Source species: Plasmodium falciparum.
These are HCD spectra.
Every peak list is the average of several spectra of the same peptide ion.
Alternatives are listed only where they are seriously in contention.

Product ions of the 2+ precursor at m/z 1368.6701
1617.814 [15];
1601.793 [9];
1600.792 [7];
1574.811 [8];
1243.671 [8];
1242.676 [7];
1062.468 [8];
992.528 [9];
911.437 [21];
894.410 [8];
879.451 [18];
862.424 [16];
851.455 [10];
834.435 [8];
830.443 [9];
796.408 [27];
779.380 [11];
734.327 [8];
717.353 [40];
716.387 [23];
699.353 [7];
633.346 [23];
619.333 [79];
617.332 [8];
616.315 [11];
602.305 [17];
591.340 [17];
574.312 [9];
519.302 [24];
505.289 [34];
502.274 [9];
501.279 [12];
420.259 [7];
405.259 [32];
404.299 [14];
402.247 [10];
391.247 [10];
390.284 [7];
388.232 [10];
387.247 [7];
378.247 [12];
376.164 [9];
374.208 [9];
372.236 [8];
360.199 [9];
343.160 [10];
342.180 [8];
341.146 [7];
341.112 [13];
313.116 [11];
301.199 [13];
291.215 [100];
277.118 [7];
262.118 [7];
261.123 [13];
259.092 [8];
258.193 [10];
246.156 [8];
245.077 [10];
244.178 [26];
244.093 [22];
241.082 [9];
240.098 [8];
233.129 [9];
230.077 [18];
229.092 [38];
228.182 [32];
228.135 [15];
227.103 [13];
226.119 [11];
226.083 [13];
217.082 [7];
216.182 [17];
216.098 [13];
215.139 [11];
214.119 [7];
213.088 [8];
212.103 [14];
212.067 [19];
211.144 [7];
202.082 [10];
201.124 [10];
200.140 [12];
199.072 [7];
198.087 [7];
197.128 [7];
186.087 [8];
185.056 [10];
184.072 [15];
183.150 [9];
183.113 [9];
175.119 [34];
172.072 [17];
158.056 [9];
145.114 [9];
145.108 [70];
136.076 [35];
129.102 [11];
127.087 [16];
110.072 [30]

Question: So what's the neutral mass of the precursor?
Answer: The calculation (m/z − 1.00728) × 2 returns 2735.326 Da.

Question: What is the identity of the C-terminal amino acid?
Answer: Lysine, i.e. K.

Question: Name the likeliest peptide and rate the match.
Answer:
  [iTRAQ4plex]-VFNNPYLFAVGDC[Carbamidomethyl]AIDYNNNK[iTRAQ4plex] (0.99)

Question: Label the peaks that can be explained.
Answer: y1 291.22, b4 619.33, intact tag 145.11, Imm-Y 136.08, b3 505.29, y2 405.26, y5 796.41, b1 244.18, y3 519.30, b5 716.39, y4 633.35, y6 911.44, b6 879.45, a4 591.34, b4-NH3 602.31, a1 216.18, b6-NH3 862.42, AVG internal 228.14, y5-NH3 779.38, y4-NH3 616.32, b2 391.25, y2-NH3 388.23, AVGD internal 343.16, a6 851.46, y3-NH3 502.27, FNN internal 376.16, PYL internal 374.21, b7 992.53, y6-NH3 894.41, b5-NH3 699.35, y2-H2O 387.25

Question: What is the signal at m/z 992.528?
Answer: m/z: 992.528 | Ion: b7 | Description: the first 7 residues (VFNNPYL), charge 1+

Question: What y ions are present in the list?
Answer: y1, y2, y3, y4, y5 and y6.